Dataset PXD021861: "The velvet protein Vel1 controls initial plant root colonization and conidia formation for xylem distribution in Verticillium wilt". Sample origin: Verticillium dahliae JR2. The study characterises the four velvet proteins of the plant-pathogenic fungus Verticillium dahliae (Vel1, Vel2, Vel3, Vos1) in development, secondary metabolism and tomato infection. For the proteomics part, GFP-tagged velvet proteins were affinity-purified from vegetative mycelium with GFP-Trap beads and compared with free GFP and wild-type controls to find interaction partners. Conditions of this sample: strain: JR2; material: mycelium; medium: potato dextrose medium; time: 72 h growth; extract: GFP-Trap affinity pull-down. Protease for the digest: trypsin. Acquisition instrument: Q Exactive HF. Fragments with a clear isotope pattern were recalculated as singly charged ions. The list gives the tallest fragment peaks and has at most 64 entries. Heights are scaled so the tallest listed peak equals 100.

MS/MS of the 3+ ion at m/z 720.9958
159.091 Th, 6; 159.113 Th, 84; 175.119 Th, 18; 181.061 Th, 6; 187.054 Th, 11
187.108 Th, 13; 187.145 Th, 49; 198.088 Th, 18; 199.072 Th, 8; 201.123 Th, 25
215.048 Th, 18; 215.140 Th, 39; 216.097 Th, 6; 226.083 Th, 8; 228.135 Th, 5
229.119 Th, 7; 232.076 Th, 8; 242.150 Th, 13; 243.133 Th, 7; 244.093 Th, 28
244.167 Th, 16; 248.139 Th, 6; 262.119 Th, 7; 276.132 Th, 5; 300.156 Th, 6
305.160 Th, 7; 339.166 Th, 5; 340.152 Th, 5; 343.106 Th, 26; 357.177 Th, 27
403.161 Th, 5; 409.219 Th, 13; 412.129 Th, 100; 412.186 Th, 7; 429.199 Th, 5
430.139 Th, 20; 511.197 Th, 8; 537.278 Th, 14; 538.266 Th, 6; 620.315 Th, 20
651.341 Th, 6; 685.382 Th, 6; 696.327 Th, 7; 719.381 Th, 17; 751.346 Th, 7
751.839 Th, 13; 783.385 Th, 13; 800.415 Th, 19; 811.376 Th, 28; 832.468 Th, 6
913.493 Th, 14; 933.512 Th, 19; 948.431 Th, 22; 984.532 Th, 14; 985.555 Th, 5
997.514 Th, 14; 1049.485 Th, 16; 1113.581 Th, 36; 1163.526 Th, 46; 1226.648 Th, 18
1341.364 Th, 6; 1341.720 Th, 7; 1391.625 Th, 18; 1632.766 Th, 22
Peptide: C(+39.99)AQSVLQDINTHC(+57.02)LESFR
Match confidence: 75%
Close rivals: none
What each peak is: 412.129 -> b4-H2O; 1163.526 -> y9; 811.376 -> y6; 357.177 -> internal LQD; 343.106 -> b3; 948.431 -> y7; 1632.766 -> y13; 430.139 -> b4; 175.119 -> y1; 1391.625 -> y11; 215.048 -> b2; 1049.485 -> y8; 409.219 -> y3; 751.839 -> y12-NH3++; 187.054 -> a2; 511.197 -> b5-H2O; 696.327 -> y11++; 751.346 -> y12-H2O++; 305.160 -> y2-NH3; 651.341 -> y5; 538.266 -> y4; 403.161 -> internal C(+57.02)LE